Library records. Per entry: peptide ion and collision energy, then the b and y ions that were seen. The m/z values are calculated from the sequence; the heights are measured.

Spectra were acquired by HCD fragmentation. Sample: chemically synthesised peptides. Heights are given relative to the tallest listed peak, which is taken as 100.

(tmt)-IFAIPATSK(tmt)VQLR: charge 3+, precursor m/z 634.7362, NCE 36
175.119 38 y1
288.203 5 y2
343.254 48 b1
490.323 29 b2
515.330 5 y4
530.837 5 y7^2+
561.360 71 b3
614.882 100 y9^2+
671.424 19 y10^2+
674.444 76 b4
694.439 10 b9^2+
706.943 19 y11^2+
743.974 10 b10^2+
780.477 62 y12^2+
808.003 19 b11^2+
842.534 10 b6
864.545 19 b12^2+
1060.668 10 y7
1131.705 5 y8
1228.757 90 y9
1341.842 5 y10

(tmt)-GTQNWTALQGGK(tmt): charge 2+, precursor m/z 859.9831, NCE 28
287.192 16 b1
376.276 30 y1
388.239 28 b2
433.297 26 y2
490.319 100 y3
516.298 37 b3
602.338 6 y9^2+
618.377 69 y4
630.341 48 b4
731.461 46 y5
802.498 54 y6
816.420 48 b5
903.546 58 y7
917.468 39 b6
988.505 37 b7
1089.625 21 y8
1101.589 37 b8
1203.668 18 y9
1229.648 32 b9
1331.727 6 y10
1343.691 8 b11
1432.775 3 y11

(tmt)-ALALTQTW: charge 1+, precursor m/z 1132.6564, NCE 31
205.097 2 y1
301.207 28 b1
306.145 3 y2
414.291 49 b2
485.328 100 b3
598.413 83 b4
699.460 51 b5
827.519 44 b6
928.567 30 b7

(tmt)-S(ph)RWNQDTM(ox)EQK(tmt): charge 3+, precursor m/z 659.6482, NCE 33
252.671 5 y2^2+
277.138 19 b2^2+
370.178 9 b3^2+
376.276 82 y1
390.710 11 y4^2+
397.169 13 b1
427.200 23 b4^2+
441.234 7 y5^2+
491.229 36 b5^2+
504.334 84 y2
548.742 100 b6^2+
599.266 10 b7^2+
672.784 8 b8^2+
737.305 7 b9^2+
739.349 3 b3
780.412 13 y4
790.888 9 y10^2+
801.334 2 b10^2+
881.460 37 y5
996.487 5 y6

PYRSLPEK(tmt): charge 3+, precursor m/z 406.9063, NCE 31
209.116 4 b3^2+
252.632 16 b4^2+
261.123 2 b2
301.689 54 y3^2+
309.174 15 b5^2+
357.700 9 b6^2+
376.276 90 y1
417.224 11 b3
422.222 1 b7^2+
479.798 15 y6^2+
504.257 28 b4
505.318 82 y2
561.329 100 y7^2+
602.371 73 y3
617.341 60 b5
715.455 1 y4
802.487 4 y5

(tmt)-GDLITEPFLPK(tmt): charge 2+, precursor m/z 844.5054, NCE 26
287.192 2 b1
376.276 4 y1
402.219 25 b2
473.328 100 y2
515.303 14 b3
586.413 10 y3
628.387 35 b4
729.434 15 b5
733.481 3 y4
830.534 73 y5
858.477 72 b6
955.530 3 b7
959.576 10 y6
1060.624 28 y7
1102.598 16 b8
1173.708 8 y8
1215.682 53 b9
1286.792 12 y9

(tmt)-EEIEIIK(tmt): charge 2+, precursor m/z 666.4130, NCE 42
359.213 38 b1
376.276 51 y1
422.789 8 y5^2+
488.255 68 b2
489.360 38 y2
601.339 37 b3
602.444 21 y3
730.382 100 b4
731.486 14 y4
843.466 38 b5
844.570 9 y5
956.550 15 b6
973.613 9 y6

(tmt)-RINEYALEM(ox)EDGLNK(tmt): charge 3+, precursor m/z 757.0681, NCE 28
371.724 27 b4^2+
376.276 46 y1
386.271 8 b1
453.256 31 b5^2+
488.774 77 b6^2+
490.319 92 y2
545.316 58 b7^2+
603.403 19 y3
609.838 100 b8^2+
660.424 96 y4
683.355 15 b9^2+
742.441 19 b4
747.877 15 b10^2+
775.451 54 y5
805.390 19 b11^2+
833.901 12 b12^2+
904.494 38 y6
905.504 27 b5
976.541 42 b6
1051.529 8 y7
1089.625 27 b7
1218.668 31 b8

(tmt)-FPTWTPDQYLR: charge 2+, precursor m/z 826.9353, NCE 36
175.119 28 y1
288.203 5 y2
377.239 78 b1
451.266 3 y3
474.291 3 b2
575.339 8 b3
579.325 66 y4
761.418 11 b4
791.405 23 y6
862.466 24 b5
892.452 11 y7
1074.546 22 b7
1078.532 12 y8
1179.579 10 y9
1202.604 6 b8
1276.632 100 y10
1365.668 4 b9
1478.752 5 b10

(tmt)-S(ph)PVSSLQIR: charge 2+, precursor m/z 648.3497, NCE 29
175.119 15 y1
288.203 3 y2
397.169 82 b1
416.262 2 y3
529.346 2 y4
593.290 7 b3
616.378 13 y5
703.410 11 y6
767.354 2 b5
802.478 2 y7
899.531 100 y8
1008.496 6 b7
1121.581 2 b8

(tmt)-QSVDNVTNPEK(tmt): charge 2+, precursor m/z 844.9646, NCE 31
358.229 36 b1
376.276 47 y1
445.261 17 b2
544.329 21 b3
602.371 100 y3
659.356 85 b4
716.414 31 y4
773.399 17 b5
817.462 45 y5
872.468 30 b6
916.530 11 y6
973.515 22 b7
1030.573 58 y7
1087.558 55 b8
1145.600 21 y8
1244.668 7 y9
1313.653 26 b10
1331.700 36 y10

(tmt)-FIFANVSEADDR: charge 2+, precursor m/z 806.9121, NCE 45
175.119 94 y1
290.146 100 y2
377.239 87 b1
405.173 4 y3
476.210 10 y4
490.323 40 b2
605.253 2 y5
637.391 26 b3
692.285 3 y6
708.428 16 b4
791.353 2 y7
822.471 14 b5
905.396 1 y8
921.540 1 b6
976.433 2 y9
1123.501 2 y10
1236.585 1 y11